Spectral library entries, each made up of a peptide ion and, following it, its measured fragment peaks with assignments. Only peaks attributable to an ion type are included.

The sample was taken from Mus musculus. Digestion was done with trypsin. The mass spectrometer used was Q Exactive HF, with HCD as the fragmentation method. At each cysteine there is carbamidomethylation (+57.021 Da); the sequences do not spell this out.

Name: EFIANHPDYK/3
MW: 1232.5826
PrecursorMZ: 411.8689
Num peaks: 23
110.0718 54 Imm-H
120.0812 100 Imm-F
129.1026 71 y1-H2O
130.0866 31 y1-NH3
136.0759 31 Imm-Y
147.1130 48 y1
157.1338 13 internal IA-CO
185.1288 7 internal IA
213.0873 17 internal PD
224.1147 6 internal NH-CO
235.1194 8 internal HP
249.1236 24 a2
252.1095 17 internal NH
292.1661 12 y2-H2O
310.1764 93 y2
323.1466 28 internal ANH
350.1464 15 internal HPD
376.1506 9 internal PDY
425.2035 8 y3
464.1895 7 internal NHPD
522.2567 46 y4
659.3163 8 y5
844.3958 7 y7
ID confidence: firm

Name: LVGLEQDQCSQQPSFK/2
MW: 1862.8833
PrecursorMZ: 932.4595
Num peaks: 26
120.0812 10 Imm-F
129.1026 24 y1-H2O
130.0865 11 y1-NH3
143.1183 30 internal GL-CO
147.1130 13 y1
171.1131 12 internal GL
185.1651 51 a2
213.1601 32 b2
216.0985 7 internal SQ
240.0980 14 internal EQ-H2O
258.1085 8 internal EQ
270.1816 53 b3
294.1813 17 y2
300.1555 14 internal GLE
332.1608 7 internal PSF
381.2133 16 y3
460.2565 11 y4-H2O
478.2669 100 y4
588.3150 8 y5-H2O
589.2996 16 y5-NH3
821.4141 12 y7
981.4484 8 y8
982.4498 9 y8 iso1
1092.4785 7 y9-NH3
1224.5323 9 y10
1225.5332 12 y10 iso1
ID confidence: good